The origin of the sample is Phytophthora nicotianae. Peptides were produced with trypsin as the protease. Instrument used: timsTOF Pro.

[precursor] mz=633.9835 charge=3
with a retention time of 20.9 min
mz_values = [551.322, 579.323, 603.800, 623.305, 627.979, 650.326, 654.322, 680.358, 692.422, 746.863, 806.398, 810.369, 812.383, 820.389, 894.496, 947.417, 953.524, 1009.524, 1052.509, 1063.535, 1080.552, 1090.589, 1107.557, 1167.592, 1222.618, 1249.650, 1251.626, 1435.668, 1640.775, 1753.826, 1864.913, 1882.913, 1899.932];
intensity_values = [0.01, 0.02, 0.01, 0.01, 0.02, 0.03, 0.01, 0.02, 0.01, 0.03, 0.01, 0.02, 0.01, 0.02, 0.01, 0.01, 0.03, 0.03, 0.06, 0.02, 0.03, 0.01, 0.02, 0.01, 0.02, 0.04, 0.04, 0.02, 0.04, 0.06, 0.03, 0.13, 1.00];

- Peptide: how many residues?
  16 amino acid residues.

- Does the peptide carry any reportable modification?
  Reportable modification: yes; carbamidomethylation on C10.

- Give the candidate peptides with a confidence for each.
  LPRPDLFNHC[+57.0215]GQGFNK
Probability correct: 99%
Could also be: none

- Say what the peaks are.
  579.323 = b5; 627.979 = precursor-H2O³⁺; 650.326 = y6; 654.322 = b11²⁺; 692.422 = b6; 746.863 = b13²⁺; 810.369 = y7; 820.389 = b14²⁺; 947.417 = y8; 953.524 = b8; 1090.589 = b9; 1435.668 = b12; 1753.826 = b15; 1899.932 = precursor

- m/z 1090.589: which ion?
  The identity of the m/z 1090.589 peak is b9: the first 9 residues (LPRPDLFNH), charge 1+.